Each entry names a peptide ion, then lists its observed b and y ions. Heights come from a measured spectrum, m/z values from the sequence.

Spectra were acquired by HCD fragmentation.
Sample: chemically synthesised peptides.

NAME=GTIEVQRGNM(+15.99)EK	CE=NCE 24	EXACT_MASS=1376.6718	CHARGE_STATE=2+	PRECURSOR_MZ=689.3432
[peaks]
	147.113[57%] (y1)
	276.155[36%] (y2)
	401.203[47%] (b4)
	423.191[14%] (y3)
	489.245[59%] (y8(2+))
	500.271[26%] (b5)
	551.769[19%] (b10(2+))
	553.767[87%] (y9(2+))
	594.255[43%] (y5)
	610.309[83%] (y10(2+))
	616.290[20%] (b11(2+))
	660.832[25%] (y11(2+))
	750.356[33%] (y6)
	784.431[48%] (b7)
	878.415[73%] (y7)
	955.496[28%] (b9)
	977.483[72%] (y8)
	1102.531[40%] (b10)
	1106.526[53%] (y9)
	1231.574[100%] (b11)

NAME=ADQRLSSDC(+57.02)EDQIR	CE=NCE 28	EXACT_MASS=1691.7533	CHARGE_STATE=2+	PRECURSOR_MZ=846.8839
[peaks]
	175.119[4%] (y1)
	288.203[1%] (y2)
	416.262[9%] (y3)
	471.231[1%] (b4)
	531.289[1%] (y4)
	584.315[1%] (b5)
	639.257[1%] (b11(2+))
	753.852[100%] (y12(2+))
	820.362[8%] (y6)
	873.406[6%] (b8)
	1022.421[2%] (y8)
	1109.453[3%] (y9)
	1222.537[2%] (y10)
	1277.506[6%] (b11)
	1405.565[1%] (b12)
	1518.649[1%] (b13)

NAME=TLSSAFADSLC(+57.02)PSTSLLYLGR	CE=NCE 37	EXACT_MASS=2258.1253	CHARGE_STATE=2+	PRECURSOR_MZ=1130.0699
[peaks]
	175.119[38%] (y1)
	215.139[58%] (b2)
	232.140[24%] (y2)
	302.171[9%] (b3)
	345.224[24%] (y3)
	460.240[9%] (b5)
	508.288[27%] (y4)
	621.372[14%] (y5)
	821.488[13%] (y7)
	1106.620[100%] (y10)
	1266.651[63%] (y11)
	1379.735[23%] (y12)
	1466.767[38%] (y13)
	1581.794[22%] (y14)
	1652.831[19%] (y15)

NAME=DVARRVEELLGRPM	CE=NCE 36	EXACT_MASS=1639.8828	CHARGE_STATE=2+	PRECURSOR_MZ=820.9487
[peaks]
	150.058[8%] (y1)
	215.103[5%] (b2)
	247.111[31%] (y2)
	286.140[4%] (b3)
	403.212[3%] (y3)
	413.730[2%] (b7(2+))
	442.241[11%] (b4)
	460.234[6%] (y4)
	478.251[4%] (b8(2+))
	534.793[2%] (b9(2+))
	573.318[4%] (y5)
	591.336[3%] (b10(2+))
	598.342[5%] (b5)
	600.332[8%] (y10(2+))
	619.846[5%] (b11(2+))
	678.382[7%] (y11(2+))
	686.402[16%] (y6)
	697.410[4%] (b6)
	697.897[51%] (b12(2+))
	713.901[6%] (y12(2+))
	746.423[9%] (b13(2+))
	763.435[100%] (y13(2+))
	815.444[14%] (y7)
	826.453[8%] (b7)
	944.487[5%] (y8)
	955.496[4%] (b8)
	1043.555[8%] (y9)
	1199.656[5%] (y10)
	1238.685[2%] (b11)

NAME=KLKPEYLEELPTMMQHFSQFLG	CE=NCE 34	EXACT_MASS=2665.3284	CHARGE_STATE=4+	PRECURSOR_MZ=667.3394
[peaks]
	189.123[79%] (y2)
	234.171[3%] (b4(2+))
	242.186[18%] (b2)
	336.192[11%] (y3)
	370.281[20%] (b3)
	380.224[3%] (b6(2+))
	436.766[8%] (b7(2+))
	501.287[18%] (b8(2+))
	551.282[2%] (y5)
	565.808[100%] (b9(2+))
	596.377[5%] (b5)
	622.350[94%] (b10(2+))
	657.002[2%] (b16(3+))
	670.877[6%] (b11(2+))
	706.025[2%] (b17(3+))
	721.401[13%] (b12(2+))
	735.036[5%] (b18(3+))
	786.921[4%] (b13(2+))
	852.441[3%] (b14(2+))
	872.524[9%] (b7)
	916.470[3%] (b15(2+))
	985.000[3%] (b16(2+))
	1001.567[10%] (b8)
	1058.534[5%] (b17(2+))
	1102.050[13%] (b18(2+))
	1130.609[27%] (b9)
	1166.079[28%] (b19(2+))
	1243.693[31%] (b10)

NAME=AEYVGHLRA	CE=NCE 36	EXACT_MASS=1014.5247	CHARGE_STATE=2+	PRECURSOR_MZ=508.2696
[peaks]
	201.087[42%] (b2)
	246.156[6%] (y2)
	248.653[6%] (y4(2+))
	277.164[12%] (y5(2+))
	326.698[8%] (y6(2+))
	359.240[11%] (y3)
	364.150[12%] (b3)
	408.230[5%] (y7(2+))
	463.219[1%] (b4)
	463.746[4%] (b8(2+))
	472.751[1%] (y8(2+))
	496.299[14%] (y4)
	553.320[100%] (y5)
	652.389[49%] (y6)
	657.299[1%] (b6)
	815.452[37%] (y7)
	926.484[1%] (b8)
	944.495[3%] (y8)

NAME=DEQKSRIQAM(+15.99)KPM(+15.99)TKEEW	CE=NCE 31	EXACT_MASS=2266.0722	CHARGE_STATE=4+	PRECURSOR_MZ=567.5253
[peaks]
	205.097[100%] (y1)
	245.077[54%] (b2)
	372.685[12%] (b6(2+))
	468.710[35%] (y7(2+))
	493.257[15%] (b8(2+))
	589.624[60%] (y14(3+))
	602.306[21%] (b15(3+))
	632.322[73%] (y15(3+))
	645.320[22%] (b16(3+))
	675.008[40%] (y16(3+))
	688.335[49%] (b17(3+))
	936.413[16%] (y7)

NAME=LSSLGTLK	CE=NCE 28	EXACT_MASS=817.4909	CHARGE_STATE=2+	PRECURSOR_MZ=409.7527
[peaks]
	147.113[12%] (y1)
	201.123[33%] (b2)
	260.197[7%] (y2)
	361.245[4%] (y3)
	418.266[21%] (y4)
	531.350[11%] (y5)
	618.382[81%] (y6)
	705.414[100%] (y7)

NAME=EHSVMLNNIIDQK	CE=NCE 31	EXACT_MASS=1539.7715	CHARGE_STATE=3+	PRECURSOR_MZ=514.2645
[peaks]
	147.113[8%] (y1)
	227.108[1%] (b4(2+))
	252.145[1%] (y4(2+))
	267.109[13%] (b2)
	275.171[34%] (y2)
	292.628[1%] (b5(2+))
	308.687[1%] (y5(2+))
	349.171[1%] (b6(2+))
	354.141[7%] (b3)
	390.198[38%] (y3)
	406.192[3%] (b7(2+))
	453.209[20%] (b4)
	463.213[9%] (b8(2+))
	503.282[100%] (y4)
	519.755[1%] (b9(2+))
	584.250[44%] (b5)
	616.366[17%] (y5)
	697.334[21%] (b6)
	730.409[13%] (y6)
	811.377[18%] (b7)
	844.452[8%] (y7)
	925.420[31%] (b8)
	1038.504[1%] (b9)

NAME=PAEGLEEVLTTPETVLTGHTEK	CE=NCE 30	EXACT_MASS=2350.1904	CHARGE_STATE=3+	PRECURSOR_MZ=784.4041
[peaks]
	147.113[7%] (y1)
	169.097[18%] (b2)
	276.155[3%] (y2)
	298.140[16%] (b3)
	355.161[8%] (b4)
	377.203[8%] (y3)
	393.211[5%] (y7(2+))
	468.245[17%] (b5)
	493.269[5%] (y9(2+))
	514.262[7%] (y4)
	571.283[27%] (y5)
	606.317[100%] (y11(2+))
	656.841[21%] (y12(2+))
	672.331[41%] (y6)
	707.365[7%] (y13(2+))
	726.330[40%] (b7)
	763.907[3%] (y14(2+))
	785.415[84%] (y7)
	825.399[65%] (b8)
	884.484[25%] (y8)
	938.483[30%] (b9)
	942.483[6%] (y17(2+))
	985.531[26%] (y9)
	1039.531[11%] (b10)
	1114.574[11%] (y10)
	1127.576[4%] (y21(2+))
	1140.578[7%] (b11)
	1211.627[88%] (y11)
	1312.674[13%] (y12)
	1413.722[15%] (y13)
	1526.806[4%] (y14)

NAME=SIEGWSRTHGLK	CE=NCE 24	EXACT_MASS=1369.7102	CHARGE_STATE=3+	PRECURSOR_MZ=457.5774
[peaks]
	147.113[1%] (y1)
	201.123[10%] (b2)
	260.197[1%] (y2)
	317.218[1%] (y3)
	330.166[1%] (b3)
	356.217[1%] (y6(2+))
	399.733[1%] (y7(2+))
	454.277[1%] (y4)
	492.772[1%] (y8(2+))
	521.283[17%] (y9(2+))
	555.325[1%] (y5)
	556.268[1%] (b10(2+))
	585.804[100%] (y10(2+))
	612.810[1%] (b11(2+))
	642.346[3%] (y11(2+))
	798.458[1%] (y7)